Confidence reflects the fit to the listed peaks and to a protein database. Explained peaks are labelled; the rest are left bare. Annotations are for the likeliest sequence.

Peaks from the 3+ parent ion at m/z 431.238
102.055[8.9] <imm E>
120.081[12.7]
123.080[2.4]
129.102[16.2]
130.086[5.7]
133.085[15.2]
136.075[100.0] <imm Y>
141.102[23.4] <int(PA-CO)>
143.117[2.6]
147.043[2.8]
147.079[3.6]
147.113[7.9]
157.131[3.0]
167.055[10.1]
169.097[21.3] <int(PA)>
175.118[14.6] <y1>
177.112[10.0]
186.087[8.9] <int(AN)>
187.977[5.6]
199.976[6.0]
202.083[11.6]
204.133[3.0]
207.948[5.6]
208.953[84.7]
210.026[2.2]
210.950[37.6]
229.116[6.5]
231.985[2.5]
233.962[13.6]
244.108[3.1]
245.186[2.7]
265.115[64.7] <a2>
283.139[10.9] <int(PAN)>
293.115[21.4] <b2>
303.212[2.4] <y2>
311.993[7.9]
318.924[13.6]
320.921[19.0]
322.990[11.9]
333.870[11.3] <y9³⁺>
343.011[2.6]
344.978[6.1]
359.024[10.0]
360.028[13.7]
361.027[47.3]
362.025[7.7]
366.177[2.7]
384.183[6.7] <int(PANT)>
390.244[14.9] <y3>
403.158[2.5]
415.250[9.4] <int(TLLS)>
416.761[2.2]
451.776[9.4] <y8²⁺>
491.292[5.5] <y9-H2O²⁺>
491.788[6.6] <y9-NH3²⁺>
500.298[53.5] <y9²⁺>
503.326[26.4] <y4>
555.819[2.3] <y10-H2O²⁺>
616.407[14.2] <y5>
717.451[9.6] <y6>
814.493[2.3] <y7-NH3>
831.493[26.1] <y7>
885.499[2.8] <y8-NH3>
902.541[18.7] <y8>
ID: YEPANTLLSKR - 0.99
PTMs: none | Formula: C57H94N16O18 | Matched intensity: 54% | Backbone bonds with an ion: 9 of 10 | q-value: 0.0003 | From protein: Cell wall-associated protease (wprA, P54423) | Taxon: Bacillus subtilis

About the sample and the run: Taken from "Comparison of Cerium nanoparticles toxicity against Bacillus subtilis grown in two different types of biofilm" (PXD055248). Species sampled: Bacillus subtilis. Sample details: strain: NCIB3610. The proteins were cleaved with trypsin. The experiment used Q Exactive as its mass spectrometer.